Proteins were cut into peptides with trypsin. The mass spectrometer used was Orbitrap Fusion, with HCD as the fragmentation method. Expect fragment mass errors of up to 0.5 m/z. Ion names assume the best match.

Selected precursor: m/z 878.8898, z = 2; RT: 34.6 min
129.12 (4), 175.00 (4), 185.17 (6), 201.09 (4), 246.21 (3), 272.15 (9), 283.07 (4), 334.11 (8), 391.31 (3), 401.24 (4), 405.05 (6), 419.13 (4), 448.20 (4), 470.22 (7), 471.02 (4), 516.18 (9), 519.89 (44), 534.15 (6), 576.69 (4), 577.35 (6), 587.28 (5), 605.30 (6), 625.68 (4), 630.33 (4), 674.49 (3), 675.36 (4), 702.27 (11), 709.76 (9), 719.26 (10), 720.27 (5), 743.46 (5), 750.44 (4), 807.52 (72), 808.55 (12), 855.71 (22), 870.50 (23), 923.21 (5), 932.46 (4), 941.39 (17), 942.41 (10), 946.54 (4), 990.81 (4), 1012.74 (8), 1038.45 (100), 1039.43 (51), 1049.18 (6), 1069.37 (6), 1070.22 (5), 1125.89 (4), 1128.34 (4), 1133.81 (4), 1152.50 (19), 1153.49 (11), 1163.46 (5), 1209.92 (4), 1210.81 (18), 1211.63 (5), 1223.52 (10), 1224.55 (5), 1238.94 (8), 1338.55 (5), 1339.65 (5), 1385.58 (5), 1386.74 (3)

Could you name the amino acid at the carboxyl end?
R, that is, arginine.

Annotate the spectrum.
  175.00 y1 +R
  246.21 y2 +A
  470.22 y4 +SH
  941.39 y8
  1038.45 y9 +P
  519.89 y9++
  1152.50 y10 +N
  576.69 y10++
  1223.52 y11 +A
  1338.55 y12 +D
  743.46 y13++ +F
  201.09 b2 +EA
  272.15 b3 +A
  419.13 b4 +F
  534.15 b5 +D
  605.30 b6 +A
  719.26 b7 +N
  401.24 b4-H2O
  516.18 b5-H2O
  587.28 b6-H2O
  702.27 b7-NH3
  391.31 a4
  720.27 b7 M+1
  942.41 y8 M+1
  1039.43 y9 M+1
  1153.49 y10 M+1
  1224.55 y11 M+1

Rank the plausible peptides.
EAAFDANPPQMDSHAR, probability 0.99

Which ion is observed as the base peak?
m/z 1038.45 corresponds to y9, i.e. the last 9 residues (PPQMDSHAR), charge 1+.

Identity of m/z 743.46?
m/z 743.46 is due to y13++, that is, the last 13 residues (FDANPPQMDSHAR), charge 2+.

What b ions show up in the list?
b2, b3, b4, b5, b6 and b7.

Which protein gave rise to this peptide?
EP300 interacting inhibitor of differentiation 2B (Eid2b, E9Q2Y0), residues 119 to 134.